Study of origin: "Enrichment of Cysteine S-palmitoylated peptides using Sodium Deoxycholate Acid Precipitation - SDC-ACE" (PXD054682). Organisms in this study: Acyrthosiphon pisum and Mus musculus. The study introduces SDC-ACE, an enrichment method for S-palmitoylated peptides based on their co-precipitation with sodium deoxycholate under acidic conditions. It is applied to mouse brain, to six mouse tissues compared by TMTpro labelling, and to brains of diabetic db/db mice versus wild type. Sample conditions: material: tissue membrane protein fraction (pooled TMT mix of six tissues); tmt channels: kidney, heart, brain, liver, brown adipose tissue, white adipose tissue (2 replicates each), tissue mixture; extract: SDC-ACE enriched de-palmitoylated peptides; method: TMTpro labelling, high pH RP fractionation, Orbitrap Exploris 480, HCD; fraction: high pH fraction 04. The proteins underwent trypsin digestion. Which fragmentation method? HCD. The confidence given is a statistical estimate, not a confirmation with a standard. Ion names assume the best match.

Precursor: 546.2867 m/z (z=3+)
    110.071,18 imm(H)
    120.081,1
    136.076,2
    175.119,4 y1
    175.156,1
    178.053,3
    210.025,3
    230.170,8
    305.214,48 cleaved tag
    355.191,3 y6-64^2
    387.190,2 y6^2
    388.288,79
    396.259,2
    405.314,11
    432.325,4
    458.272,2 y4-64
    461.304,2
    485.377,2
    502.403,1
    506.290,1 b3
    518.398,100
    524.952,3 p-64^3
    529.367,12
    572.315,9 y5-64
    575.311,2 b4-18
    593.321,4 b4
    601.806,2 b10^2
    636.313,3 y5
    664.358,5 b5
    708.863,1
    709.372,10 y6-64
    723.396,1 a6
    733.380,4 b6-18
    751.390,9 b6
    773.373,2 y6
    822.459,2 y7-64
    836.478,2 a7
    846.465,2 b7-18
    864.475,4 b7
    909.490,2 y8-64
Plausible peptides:
* (tmtpro)-GGSSASLHNSLM(ox)R, 0.99
Mods: a TMTpro tag on the N-terminus and oxidation on M12; Molecular formula: C60[13C]7H114N20[15N]2O23S; Monoisotopic mass: 1635.8323 Da; Explained intensity: 38%; Bonds covered: 8 of 12; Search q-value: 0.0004; Precursor neutral mass: 1635.838 Da; Residues the ladder does not order: G1-S3, N9-S10, L11-M12